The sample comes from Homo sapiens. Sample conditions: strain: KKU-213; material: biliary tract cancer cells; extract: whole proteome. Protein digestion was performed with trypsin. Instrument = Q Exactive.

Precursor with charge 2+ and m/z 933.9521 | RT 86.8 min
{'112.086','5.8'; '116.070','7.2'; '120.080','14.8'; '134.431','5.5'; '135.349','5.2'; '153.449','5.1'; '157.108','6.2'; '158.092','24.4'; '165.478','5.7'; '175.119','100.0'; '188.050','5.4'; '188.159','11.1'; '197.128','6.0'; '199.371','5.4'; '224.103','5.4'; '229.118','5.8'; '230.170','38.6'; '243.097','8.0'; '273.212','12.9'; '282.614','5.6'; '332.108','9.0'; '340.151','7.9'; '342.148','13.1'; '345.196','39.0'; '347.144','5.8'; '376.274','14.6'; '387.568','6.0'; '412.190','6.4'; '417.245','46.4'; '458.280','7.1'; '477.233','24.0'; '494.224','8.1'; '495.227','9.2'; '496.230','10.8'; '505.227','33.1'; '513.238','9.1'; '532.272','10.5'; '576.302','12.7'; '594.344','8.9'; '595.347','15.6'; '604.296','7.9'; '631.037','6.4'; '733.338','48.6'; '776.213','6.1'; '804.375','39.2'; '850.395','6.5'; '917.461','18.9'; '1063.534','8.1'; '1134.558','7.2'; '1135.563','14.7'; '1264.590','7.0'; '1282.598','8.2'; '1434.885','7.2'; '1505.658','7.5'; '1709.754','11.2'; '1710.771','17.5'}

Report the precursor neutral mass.
The expression (m/z − 1.00728) × 2 evaluates to 1865.890 Da.

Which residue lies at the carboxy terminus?
That is arginine (R).

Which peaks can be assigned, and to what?
- y1, 175.12
- y3, 417.25
- y4, 532.27
- y9, 1063.53
- y10, 1134.56
- b1, 345.20
- b2, 505.23
- b3, 604.30
- b4, 733.34
- b5, 804.38
- b6, 917.46
- y1-H2O, 157.11
- y1-NH3, 158.09
- a2, 477.23
- a3, 576.30
- int(VE), 229.12
- int(SED), 332.11
- imm. R-NH3, 112.09
- tag ion, 230.17

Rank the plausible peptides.
[TMT6plex]-DC[Carbamidomethyl]VEALTTSEDIER 0.99

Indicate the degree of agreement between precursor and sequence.
From the calculated m/z, 933.9513, an error of +0.9 ppm follows.